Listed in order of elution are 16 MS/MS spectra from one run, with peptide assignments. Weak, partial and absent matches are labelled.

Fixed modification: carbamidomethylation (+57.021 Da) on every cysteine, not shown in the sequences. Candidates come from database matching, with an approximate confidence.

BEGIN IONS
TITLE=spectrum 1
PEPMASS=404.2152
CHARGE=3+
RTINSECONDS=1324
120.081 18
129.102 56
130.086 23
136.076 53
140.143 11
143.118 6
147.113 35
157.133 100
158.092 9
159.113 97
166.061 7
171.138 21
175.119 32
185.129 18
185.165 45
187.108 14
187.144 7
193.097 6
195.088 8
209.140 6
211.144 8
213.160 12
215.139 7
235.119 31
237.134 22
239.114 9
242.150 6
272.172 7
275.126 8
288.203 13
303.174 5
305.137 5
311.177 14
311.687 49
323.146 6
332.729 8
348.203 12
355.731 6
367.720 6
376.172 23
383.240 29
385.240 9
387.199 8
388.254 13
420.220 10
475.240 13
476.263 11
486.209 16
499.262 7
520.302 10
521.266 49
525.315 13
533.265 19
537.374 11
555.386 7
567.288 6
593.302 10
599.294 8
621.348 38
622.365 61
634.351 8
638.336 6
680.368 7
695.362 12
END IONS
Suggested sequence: HGQYLIGHGTK - 0.90
Chemical formula: C54H83N17O15
Precursor mass error: -1.4 ppm
Bonds covered: 6 of 10
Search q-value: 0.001
Stretches of unproven order: H1-G2, G7-T10
Marked peaks:
147.113: y1
499.262: y5
195.088: b2
323.146: b3
486.209: b4
599.294: b5
129.102: y1-H2O
130.086: y1-NH3
305.137: b3-H2O
136.076: imm. Y

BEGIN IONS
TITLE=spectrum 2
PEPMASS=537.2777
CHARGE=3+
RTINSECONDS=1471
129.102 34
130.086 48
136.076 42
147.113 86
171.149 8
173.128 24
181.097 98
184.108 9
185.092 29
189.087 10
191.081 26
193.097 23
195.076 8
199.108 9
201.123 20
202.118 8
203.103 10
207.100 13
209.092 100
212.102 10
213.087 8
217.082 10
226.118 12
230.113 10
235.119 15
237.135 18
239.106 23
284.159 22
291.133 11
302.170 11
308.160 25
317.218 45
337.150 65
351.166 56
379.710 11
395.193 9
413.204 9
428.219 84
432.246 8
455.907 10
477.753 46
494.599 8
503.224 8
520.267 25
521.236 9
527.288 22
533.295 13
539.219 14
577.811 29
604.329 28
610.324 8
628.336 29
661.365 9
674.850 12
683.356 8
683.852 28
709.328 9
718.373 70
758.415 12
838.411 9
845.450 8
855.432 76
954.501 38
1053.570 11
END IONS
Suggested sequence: EPQTTVVHNATDGIK - 0.99
Chemical formula: C68H112N20O25
Precursor mass error: +0.3 ppm
Bonds covered: 11 of 14
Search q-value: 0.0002
Stretches of unproven order: E1-Q3, G13-I14
Marked peaks:
147.113: y1
317.218: y3
432.246: y4
533.295: y5
604.329: y6
718.373: y7
855.432: y8
428.219: y8++
954.501: y9
477.753: y9++
1053.570: y10
527.288: y10++
577.811: y11++
628.336: y12++
129.102: y1-H2O
130.086: y1-NH3
838.411: y8-NH3
683.356: y13-H2O++
683.852: y13-NH3++
209.092: b2-H2O
337.150: b3-H2O
199.108: a2
173.128: internal-TV-CO
185.092: internal-TT-H2O
189.087: internal-TD-CO
201.123: internal-TV
202.118: internal-QT-CO
203.103: internal-TT
212.102: internal-QT-H2O
217.082: internal-TD
226.118: internal-PQ
230.113: internal-QT
237.135: internal-VH
284.159: internal-TTV-H2O
302.170: internal-TTV

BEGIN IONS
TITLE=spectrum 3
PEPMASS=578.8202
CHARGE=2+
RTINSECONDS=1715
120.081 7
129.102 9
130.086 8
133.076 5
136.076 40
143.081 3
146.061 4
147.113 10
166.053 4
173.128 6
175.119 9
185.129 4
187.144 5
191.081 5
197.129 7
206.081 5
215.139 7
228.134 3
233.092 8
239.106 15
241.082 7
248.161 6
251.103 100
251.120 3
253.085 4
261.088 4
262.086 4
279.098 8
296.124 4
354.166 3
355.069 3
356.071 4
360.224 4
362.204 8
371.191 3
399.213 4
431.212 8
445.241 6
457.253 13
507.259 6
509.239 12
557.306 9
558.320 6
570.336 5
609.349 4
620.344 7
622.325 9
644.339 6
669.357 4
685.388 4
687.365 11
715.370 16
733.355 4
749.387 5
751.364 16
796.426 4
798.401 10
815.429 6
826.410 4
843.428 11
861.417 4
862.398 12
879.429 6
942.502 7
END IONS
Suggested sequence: ITVQASPGLDR - 0.90
Chemical formula: C49H85N15O17
Precursor mass error: +0.9 ppm
Bonds covered: 6 of 10
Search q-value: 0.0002
Stretches of unproven order: I1-T2, P7-D10
Marked peaks:
175.119: y1
557.306: y5
644.339: y6
715.370: y7
843.428: y8
942.502: y9
215.139: b2
826.410: y8-NH3
197.129: b2-H2O
187.144: a2
Probably mixed in: DYQELM(ox)NTK/2 at m/z 579.26, with y1 147.113, y2 248.161, b2 279.098, y3 362.204, y4 509.239, y5 622.325, y6 751.364, y7 879.429

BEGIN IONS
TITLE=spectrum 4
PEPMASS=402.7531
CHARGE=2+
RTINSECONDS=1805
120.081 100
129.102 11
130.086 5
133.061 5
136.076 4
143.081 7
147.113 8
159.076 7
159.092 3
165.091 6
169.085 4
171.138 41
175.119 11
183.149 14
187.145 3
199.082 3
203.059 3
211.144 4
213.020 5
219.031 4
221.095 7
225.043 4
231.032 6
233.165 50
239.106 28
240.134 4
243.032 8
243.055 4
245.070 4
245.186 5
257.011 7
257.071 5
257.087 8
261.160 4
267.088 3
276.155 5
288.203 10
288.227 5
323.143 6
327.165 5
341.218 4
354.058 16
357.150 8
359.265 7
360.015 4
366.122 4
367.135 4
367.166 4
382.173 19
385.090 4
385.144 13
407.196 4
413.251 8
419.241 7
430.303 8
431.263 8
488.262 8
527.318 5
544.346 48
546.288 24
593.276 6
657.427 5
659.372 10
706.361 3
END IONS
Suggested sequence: FLGILNK - 0.95
Chemical formula: C39H65N9O9
Precursor mass error: +1.4 ppm
Bonds covered: 5 of 6
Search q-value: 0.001
Stretches of unproven order: G3-I4
Marked peaks:
147.113: y1
657.427: y6
261.160: b2
431.263: b4
544.346: b5
129.102: y1-H2O
130.086: y1-NH3
527.318: y5-NH3
413.251: b4-H2O
233.165: a2
341.218: internal-ILN
120.081: imm. F

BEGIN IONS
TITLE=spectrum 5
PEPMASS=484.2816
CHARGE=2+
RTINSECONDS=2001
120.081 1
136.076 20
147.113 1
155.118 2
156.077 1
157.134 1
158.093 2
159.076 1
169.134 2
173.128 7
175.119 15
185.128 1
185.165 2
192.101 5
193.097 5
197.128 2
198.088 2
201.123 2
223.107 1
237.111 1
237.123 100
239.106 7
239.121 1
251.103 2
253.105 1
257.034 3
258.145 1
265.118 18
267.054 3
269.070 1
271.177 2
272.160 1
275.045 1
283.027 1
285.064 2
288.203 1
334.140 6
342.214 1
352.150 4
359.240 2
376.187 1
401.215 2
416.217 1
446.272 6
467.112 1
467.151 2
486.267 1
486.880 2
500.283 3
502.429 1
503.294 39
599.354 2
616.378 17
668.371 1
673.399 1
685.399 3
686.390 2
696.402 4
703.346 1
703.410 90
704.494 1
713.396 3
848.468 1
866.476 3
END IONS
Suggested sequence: TGLPVVPER - 0.90
Chemical formula: C43H74N12O13
Precursor mass error: -1.2 ppm
Bonds covered: 6 of 8
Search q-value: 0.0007
Stretches of unproven order: T1-G2, P7-E8
Marked peaks:
175.119: y1
401.215: y3
500.283: y4
599.354: y5
696.402: y6
159.076: b2
272.160: b3
158.093: y1-NH3

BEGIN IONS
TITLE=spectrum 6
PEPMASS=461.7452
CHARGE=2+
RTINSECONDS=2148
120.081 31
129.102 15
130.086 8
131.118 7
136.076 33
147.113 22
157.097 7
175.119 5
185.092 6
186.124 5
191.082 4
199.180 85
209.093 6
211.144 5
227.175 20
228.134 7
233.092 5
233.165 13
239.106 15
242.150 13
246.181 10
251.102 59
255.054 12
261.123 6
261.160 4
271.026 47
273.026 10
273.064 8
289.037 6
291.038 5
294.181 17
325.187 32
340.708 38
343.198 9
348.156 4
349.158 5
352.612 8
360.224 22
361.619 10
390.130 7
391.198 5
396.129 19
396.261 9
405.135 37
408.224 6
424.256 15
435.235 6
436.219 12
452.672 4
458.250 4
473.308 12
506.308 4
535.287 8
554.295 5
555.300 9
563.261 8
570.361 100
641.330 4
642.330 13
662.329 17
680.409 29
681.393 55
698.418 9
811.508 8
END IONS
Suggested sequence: FLVEQMR - 0.70 / something unlisted - 0.30
Marked peaks:
175.119: y1
563.261: y4
662.329: y5
261.160: b2
360.224: b3
233.165: a2
120.081: imm. F

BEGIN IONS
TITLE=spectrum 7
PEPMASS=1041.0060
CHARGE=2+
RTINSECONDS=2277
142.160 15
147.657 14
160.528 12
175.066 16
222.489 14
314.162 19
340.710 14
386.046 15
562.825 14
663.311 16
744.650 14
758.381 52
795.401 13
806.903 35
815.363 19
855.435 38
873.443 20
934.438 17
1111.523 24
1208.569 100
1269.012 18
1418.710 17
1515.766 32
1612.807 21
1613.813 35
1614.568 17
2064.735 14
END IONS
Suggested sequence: GEGAGPPPPLPPAQPGAEGGGDR - 0.90
Chemical formula: C89H137N27O31
Precursor mass error: +0.0 ppm
Bonds covered: 7 of 22
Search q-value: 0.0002
Stretches of unproven order: G1-G5, P9-L10, P12-Q14, P15-R23
Marked peaks:
815.363: y9
1111.523: y12
1208.569: y13
1418.710: y15
1515.766: y16
758.381: y16++
1612.807: y17
806.903: y17++
855.435: y18++
663.311: b8
873.443: b10
1613.813: y17 M+1

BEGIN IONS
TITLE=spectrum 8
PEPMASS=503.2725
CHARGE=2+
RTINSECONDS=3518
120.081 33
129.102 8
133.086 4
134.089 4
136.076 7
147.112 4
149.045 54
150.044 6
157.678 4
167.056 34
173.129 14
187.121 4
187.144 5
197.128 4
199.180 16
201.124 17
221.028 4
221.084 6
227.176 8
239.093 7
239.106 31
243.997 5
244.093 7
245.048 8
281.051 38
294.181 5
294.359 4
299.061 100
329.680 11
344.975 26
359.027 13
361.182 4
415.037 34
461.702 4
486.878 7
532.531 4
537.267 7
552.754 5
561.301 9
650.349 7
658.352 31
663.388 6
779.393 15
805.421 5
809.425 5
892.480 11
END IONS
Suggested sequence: SLFPSLEGR - 0.95
Chemical formula: C45H72N12O14
Precursor mass error: +1.3 ppm
Bonds covered: 4 of 8
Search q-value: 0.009
Stretches of unproven order: S1-L2, S5-L6, E7-R9
Marked peaks:
361.182: y3
561.301: y5
658.352: y6
329.680: y6++
805.421: y7
201.124: b2
173.129: a2
120.081: imm. F

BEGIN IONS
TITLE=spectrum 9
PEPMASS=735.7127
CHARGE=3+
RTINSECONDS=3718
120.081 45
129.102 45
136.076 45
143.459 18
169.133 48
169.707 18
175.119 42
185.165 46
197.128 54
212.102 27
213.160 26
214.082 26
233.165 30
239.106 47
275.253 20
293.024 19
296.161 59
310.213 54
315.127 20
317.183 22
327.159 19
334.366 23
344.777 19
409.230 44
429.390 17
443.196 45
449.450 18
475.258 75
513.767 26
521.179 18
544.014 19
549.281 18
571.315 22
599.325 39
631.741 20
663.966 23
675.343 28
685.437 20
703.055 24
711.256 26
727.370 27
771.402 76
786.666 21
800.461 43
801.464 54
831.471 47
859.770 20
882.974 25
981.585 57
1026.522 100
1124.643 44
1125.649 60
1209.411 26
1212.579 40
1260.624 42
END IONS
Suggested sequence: (pyro)-QALM(ox)PVILQDAPSAPGHAPHR - 0.90
Chemical formula: C97H153N29O28S
Precursor mass error: +0.1 ppm
Bonds covered: 9 of 20
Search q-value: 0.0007
Stretches of unproven order: Q1-L3, P5-I7, L8-Q9, P12-A14, P15-A18, P19-H20
Marked peaks:
175.119: y1
409.230: y3
771.402: y7
1026.522: y10
513.767: y10++
549.281: y11++
1212.579: y12
727.370: y14++
296.161: b3
443.196: b4
310.213: internal-PVI
315.127: internal-QDA

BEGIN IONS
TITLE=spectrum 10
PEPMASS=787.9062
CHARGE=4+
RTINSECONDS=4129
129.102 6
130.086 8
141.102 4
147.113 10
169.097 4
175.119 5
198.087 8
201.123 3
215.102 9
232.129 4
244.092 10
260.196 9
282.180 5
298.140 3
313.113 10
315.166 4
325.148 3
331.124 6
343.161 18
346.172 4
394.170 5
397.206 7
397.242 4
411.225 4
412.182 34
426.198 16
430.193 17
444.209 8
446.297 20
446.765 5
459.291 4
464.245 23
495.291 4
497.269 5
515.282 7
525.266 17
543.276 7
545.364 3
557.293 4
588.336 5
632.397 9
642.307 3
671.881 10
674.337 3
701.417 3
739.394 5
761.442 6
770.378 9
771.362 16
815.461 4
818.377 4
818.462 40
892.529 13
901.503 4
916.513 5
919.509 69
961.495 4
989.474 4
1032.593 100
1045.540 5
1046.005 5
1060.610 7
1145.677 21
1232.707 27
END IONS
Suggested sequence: KPTPIQLNPAPDGSAVNGTSSAETNLEALQK - 0.90
Chemical formula: C134H222N38O49
Precursor mass error: -2.9 ppm
Bonds covered: 10 of 30
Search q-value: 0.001
Stretches of unproven order: K1-N8, P11-A22, A28-Q30
Marked peaks:
147.113: y1
459.291: y4
588.336: y5
701.417: y6
815.461: y7
916.513: y8
1045.540: y9
892.529: b8
446.765: b8++
495.291: b9++
1060.610: b10
129.102: y1-H2O
130.086: y1-NH3
Probably mixed in: VDQSILTGESVSVIK/2 at m/z 787.94, with b2 215.102, y2 260.196, b3 343.161, b4 430.193, y4 446.297, b5 543.276, y5 545.364, y6 632.397, y7 761.442, y8 818.462, y9 919.509, y10 1032.593, y11 1145.677, y12 1232.707

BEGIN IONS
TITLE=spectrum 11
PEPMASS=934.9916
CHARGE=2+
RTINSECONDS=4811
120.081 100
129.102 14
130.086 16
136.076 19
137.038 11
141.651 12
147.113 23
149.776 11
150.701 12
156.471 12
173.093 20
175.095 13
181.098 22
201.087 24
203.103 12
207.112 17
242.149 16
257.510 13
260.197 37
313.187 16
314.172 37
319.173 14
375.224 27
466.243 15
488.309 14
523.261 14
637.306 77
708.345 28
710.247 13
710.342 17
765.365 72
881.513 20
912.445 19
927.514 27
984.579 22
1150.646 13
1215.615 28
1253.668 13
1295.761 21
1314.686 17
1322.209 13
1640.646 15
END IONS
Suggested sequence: IEALQVGACPDQDVLLK - 0.90
Chemical formula: C81H137N21O27S
Precursor mass error: -1.4 ppm
Bonds covered: 6 of 16
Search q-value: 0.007
Stretches of unproven order: I1-A3, L4-Q5, G7-C9, P10-L15
Marked peaks:
147.113: y1
260.197: y2
927.514: y8
1215.615: y11
1314.686: y12
314.172: b3
129.102: y1-H2O
130.086: y1-NH3

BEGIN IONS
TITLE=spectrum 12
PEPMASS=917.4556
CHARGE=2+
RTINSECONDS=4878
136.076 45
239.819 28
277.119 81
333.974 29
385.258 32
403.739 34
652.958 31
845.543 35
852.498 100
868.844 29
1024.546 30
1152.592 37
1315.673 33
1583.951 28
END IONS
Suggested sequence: FEIEYQGDPELQPIR - 0.90
Chemical formula: C83H124N20O27
Precursor mass error: +1.2 ppm
Bonds covered: 6 of 14
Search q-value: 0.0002
Stretches of unproven order: F1-E2, I3-E4, G7-D8, P9-Q12, P13-R15
Marked peaks:
385.258: y3
852.498: y7
1024.546: y9
1152.592: y10
1315.673: y11
277.119: b2
136.076: imm. Y

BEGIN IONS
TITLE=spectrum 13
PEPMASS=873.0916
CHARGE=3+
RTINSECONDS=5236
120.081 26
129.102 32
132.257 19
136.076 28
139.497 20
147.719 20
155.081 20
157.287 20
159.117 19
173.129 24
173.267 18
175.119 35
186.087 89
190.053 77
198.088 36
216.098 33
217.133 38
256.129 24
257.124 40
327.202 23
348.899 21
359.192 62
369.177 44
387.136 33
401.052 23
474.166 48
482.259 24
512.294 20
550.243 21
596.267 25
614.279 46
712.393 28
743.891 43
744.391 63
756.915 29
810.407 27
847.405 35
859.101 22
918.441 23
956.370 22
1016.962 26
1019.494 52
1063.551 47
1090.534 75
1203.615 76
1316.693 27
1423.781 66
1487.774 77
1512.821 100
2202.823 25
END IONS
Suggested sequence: (ac)-M(ox)NTSPGTVGSDPVILATAGYDHTVR - 0.90
Chemical formula: C111H177N31O40S
Precursor mass error: +1.5 ppm
Bonds covered: 11 of 24
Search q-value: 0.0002
Stretches of unproven order: N2-S4, P5-D11, P12-V13, G19-D21, H22-V24
Marked peaks:
175.119: y1
512.294: y4
847.405: y7
918.441: y8
1019.494: y9
1090.534: y10
1203.615: y11
1316.693: y12
1512.821: y14
756.915: y14++
1063.551: y21++
190.053: b1
387.136: b3-H2O
474.166: b4-H2O
256.129: internal-PGT
136.076: imm. Y

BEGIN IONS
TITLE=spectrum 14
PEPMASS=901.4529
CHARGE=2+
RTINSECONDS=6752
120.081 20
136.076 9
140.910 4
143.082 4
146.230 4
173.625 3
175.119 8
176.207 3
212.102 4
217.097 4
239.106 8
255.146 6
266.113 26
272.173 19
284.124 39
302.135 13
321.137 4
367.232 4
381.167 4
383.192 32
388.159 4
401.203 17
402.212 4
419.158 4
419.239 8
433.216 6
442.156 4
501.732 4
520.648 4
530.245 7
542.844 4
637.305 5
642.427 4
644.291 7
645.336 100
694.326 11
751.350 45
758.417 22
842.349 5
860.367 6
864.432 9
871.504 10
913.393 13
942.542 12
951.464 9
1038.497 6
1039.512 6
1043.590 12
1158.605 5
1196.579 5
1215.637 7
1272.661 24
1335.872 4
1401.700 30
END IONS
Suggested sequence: (ac)-ASTVEGGDTALLPEFPR - 0.99
Chemical formula: C79H124N20O28
Precursor mass error: +1.0 ppm
Bonds covered: 13 of 16
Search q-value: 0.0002
Stretches of unproven order: A1-T3, P13-E14
Marked peaks:
175.119: y1
272.173: y2
419.239: y3
645.336: y5
758.417: y6
871.504: y7
942.542: y8
1043.590: y9
1158.605: y10
1215.637: y11
1272.661: y12
1401.700: y13
302.135: b3
401.203: b4
530.245: b5
644.291: b7
860.367: b9
255.146: y2-NH3
402.212: y3-NH3
284.124: b3-H2O
383.192: b4-H2O
842.349: b9-H2O
913.393: b10-H2O
120.081: imm. F
Probably mixed in: GGGGSFGYSYGGGSGGGFSASSLGGGFGGGSR/3 at m/z 902.39, with y5 433.216, y7 637.305, y8 694.326, y9 751.350, y10 864.432, y11 951.464, y12 1038.497

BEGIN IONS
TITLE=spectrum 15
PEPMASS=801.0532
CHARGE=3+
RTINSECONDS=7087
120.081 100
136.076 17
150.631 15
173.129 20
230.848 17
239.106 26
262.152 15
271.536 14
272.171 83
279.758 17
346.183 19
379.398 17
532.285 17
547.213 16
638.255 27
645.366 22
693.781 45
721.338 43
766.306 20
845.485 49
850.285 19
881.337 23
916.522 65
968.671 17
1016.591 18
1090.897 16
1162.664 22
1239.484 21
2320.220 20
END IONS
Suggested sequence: DGHADAAQDTEQFVATVLQAASR - 0.90
Chemical formula: C100H157N31O38
Precursor mass error: +3.0 ppm
Bonds covered: 10 of 22
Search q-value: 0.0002
Stretches of unproven order: D1-A7, T10-Q12, T16-V17, Q19-A21, S22-R23
Marked peaks:
262.152: y2
532.285: y5
645.366: y6
845.485: y8
916.522: y9
1162.664: y11
638.255: b7
766.306: b8
881.337: b9
1239.484: b12
693.781: b13++
547.213: b11-H2O++
120.081: imm. F

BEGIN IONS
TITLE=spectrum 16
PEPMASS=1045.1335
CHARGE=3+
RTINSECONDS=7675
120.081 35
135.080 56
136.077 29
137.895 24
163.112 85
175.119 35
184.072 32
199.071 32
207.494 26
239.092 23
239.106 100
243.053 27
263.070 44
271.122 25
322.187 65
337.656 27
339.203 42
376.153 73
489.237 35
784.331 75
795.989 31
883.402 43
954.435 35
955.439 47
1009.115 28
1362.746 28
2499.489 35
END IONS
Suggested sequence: M(ox)DLIDLEDETIDAEVM(ox)NSLAVTMDDFR - 0.90
Chemical formula: C130H209N31O52S3
Precursor mass error: -1.2 ppm
Bonds covered: 8 of 26
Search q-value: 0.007
Stretches of unproven order: M1-D2, D5-L19, T22-D25
Marked peaks:
175.119: y1
322.187: y2
784.331: y6
883.402: y7
954.435: y8
263.070: b2
376.153: b3
489.237: b4
199.071: b2-CH4SO
120.081: imm. F

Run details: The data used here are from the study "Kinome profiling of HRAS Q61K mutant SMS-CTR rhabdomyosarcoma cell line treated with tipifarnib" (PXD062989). Derived from Homo sapiens. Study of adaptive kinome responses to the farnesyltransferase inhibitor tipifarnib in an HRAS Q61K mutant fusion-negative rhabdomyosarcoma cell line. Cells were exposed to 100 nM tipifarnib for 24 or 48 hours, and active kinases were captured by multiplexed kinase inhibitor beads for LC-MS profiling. Peptides were generated by digestion with trypsin. MS/MS on Q Exactive HF, fragmentation by HCD.